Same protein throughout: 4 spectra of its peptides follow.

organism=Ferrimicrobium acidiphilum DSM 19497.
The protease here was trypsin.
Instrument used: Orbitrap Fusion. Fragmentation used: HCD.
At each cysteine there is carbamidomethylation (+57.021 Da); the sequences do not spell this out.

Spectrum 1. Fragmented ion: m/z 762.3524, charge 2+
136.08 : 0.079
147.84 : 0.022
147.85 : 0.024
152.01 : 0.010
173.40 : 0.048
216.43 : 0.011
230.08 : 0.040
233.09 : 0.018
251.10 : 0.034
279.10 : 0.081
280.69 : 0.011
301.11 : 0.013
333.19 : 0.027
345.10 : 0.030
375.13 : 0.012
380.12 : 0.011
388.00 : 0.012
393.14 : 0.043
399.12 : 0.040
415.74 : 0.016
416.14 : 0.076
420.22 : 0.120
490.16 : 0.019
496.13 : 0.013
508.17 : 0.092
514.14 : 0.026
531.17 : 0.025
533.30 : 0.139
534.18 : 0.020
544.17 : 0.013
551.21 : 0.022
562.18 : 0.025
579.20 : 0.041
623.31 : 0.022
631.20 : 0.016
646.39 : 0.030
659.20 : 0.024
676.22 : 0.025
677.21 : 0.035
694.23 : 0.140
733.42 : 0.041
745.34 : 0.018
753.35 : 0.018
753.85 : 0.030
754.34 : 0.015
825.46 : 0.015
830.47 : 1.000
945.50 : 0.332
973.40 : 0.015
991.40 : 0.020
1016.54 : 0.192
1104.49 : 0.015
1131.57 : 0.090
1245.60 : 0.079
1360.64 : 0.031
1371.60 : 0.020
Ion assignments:
- y_3 +GTR, 333.19
- y_4 +S, 420.22
- y_5 +I, 533.30
- y_6 +I, 646.39
- y_7 +S, 733.42
- y_8 +P, 830.47
- y_8^2+, 415.74
- y_9 +D, 945.50
- y_10 +A, 1016.54
- y_11 +D, 1131.57
- y_12 +N, 1245.60
- y_12^2+, 623.31
- y_13 +D, 1360.64
- b_2 +YD, 279.10
- b_3 +N, 393.14
- b_4 +D, 508.17
- b_5 +A, 579.20
- b_6 +D, 694.23
- b_9 +PSI, 991.40
- b_10 +I, 1104.49
- b_3-18, 375.13
- b_4-18, 490.16
- b_5-17, 562.18
- b_6-18, 676.22
- b_6-17, 677.21
- b_9-18, 973.40
- a_2, 251.10
- a_5, 551.21
- parent-18^2+, 753.35
- parent-17^2+, 753.85
- internal DN, 230.08
- internal NDA, 301.11
- internal DND, 345.10
- internal DNDA, 416.14
- Imm-Y, 136.08
Candidate: YDNDADPSIISGTR
Confidence in the match: very strong

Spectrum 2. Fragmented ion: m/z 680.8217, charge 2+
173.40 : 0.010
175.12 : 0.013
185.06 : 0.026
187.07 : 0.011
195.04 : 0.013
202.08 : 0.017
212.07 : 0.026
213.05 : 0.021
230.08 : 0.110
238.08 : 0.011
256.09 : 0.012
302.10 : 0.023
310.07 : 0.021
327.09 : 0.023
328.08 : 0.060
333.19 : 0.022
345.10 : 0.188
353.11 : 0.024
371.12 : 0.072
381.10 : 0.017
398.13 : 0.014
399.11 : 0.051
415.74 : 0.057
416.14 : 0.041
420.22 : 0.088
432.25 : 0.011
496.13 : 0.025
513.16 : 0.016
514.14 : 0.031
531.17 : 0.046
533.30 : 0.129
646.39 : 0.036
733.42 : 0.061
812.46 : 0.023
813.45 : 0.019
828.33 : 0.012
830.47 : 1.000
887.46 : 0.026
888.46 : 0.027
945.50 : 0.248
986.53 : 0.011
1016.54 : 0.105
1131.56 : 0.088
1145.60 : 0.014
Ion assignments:
- y_1 +R, 175.12
- y_3 +GT, 333.19
- y_4 +S, 420.22
- y_5 +I, 533.30
- y_6 +I, 646.39
- y_7 +S, 733.42
- y_8 +P, 830.47
- y_8^2+, 415.74
- y_9 +D, 945.50
- y_10 +A, 1016.54
- y_11 +D, 1131.56
- b_2 +DN, 230.08
- b_3 +D, 345.10
- b_4 +A, 416.14
- b_5 +D, 531.17
- b_8 +PSI, 828.33
- y_8-18, 812.46
- y_8-17, 813.45
- b_2-18, 212.07
- b_2-17, 213.05
- b_3-18, 327.09
- b_3-17, 328.08
- b_4-18, 398.13
- b_4-17, 399.11
- b_5-18, 513.16
- b_5-17, 514.14
- a_2, 202.08
- internal DA, 187.07
- internal DAD, 302.10
Candidate: DNDADPSIISGTR
Confidence in the match: very strong

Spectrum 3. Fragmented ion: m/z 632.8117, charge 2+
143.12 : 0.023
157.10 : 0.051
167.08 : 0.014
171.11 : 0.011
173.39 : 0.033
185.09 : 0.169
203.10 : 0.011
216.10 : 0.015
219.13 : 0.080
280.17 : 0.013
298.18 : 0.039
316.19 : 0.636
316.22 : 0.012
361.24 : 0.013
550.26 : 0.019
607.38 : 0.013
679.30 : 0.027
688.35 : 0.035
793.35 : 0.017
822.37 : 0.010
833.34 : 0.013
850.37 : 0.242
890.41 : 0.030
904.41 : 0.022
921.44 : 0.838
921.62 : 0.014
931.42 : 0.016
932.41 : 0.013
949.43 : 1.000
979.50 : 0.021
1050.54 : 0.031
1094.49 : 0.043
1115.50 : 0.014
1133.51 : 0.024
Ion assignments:
- y_2 +SL, 219.13
- y_3 +P, 316.19
- b_4, 550.26
- b_5 +E, 679.30
- b_7 +GG, 793.35
- b_8 +G, 850.37
- b_9 +V, 949.43
- b_11 +PS, 1133.51
- y_3-18, 298.18
- b_8-17, 833.34
- b_9-18, 931.42
- b_9-17, 932.41
- b_11-18, 1115.50
- a_8, 822.37
- a_9, 921.44
- internal GV, 157.10
- internal PS-18, 167.08
- internal PS, 185.09
Candidate: RTYEEGGGVPSL
Confidence in the match: very strong

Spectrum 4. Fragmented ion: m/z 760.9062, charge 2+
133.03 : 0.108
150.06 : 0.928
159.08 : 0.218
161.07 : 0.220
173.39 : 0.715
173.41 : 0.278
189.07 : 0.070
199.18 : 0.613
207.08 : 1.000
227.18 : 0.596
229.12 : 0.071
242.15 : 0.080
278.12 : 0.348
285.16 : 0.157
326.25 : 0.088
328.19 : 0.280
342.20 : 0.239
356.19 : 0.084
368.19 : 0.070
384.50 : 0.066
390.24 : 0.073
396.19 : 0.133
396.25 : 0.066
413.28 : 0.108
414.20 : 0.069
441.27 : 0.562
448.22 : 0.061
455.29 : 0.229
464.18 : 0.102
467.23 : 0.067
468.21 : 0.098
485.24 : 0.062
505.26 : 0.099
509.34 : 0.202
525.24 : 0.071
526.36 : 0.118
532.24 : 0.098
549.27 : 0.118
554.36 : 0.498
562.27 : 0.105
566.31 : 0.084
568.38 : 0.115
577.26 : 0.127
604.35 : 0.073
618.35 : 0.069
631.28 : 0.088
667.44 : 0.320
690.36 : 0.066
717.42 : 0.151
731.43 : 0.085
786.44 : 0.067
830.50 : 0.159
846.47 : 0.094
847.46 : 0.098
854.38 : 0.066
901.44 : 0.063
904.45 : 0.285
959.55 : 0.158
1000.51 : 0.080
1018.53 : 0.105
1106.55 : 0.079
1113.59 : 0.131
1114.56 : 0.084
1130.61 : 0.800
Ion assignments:
- y_1 +M, 150.06
- y_2 +G, 207.08
- y_3 +A, 278.12
- y_5 +GL, 448.22
- y_6 +N, 562.27
- y_8 +YE, 854.38
- b_2 +LI, 227.18
- b_3 +V, 326.25
- b_4 +D, 441.27
- b_5 +L, 554.36
- b_6 +L, 667.44
- b_7 +Y, 830.50
- b_8 +E, 959.55
- b_10 +NG, 1130.61
- y_2-18, 189.07
- b_10-17, 1113.59
- a_2, 199.18
- a_4, 413.28
- a_5, 526.36
- internal DL, 229.12
- internal GLA, 242.15
- internal NGL, 285.16
- internal IVD, 328.19
- internal DLL, 342.20
- internal NGLA, 356.19
- internal LLY, 390.24
- internal ENGL, 414.20
- internal YENG, 464.18
Candidate: LIVDLLYENGLAGM
Confidence in the match: very strong

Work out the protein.
Ketol-acid reductoisomerase (NADP(+)) (ilvC, A0A0D8FW30).

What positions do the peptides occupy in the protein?
YDNDADPSIISGTR (6-19), DNDADPSIISGTR (7-19), RTYEEGGGVPSL (139-150), LIVDLLYENGLAGM (234-247).

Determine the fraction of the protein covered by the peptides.
12% of the sequence (40 out of 340 residues).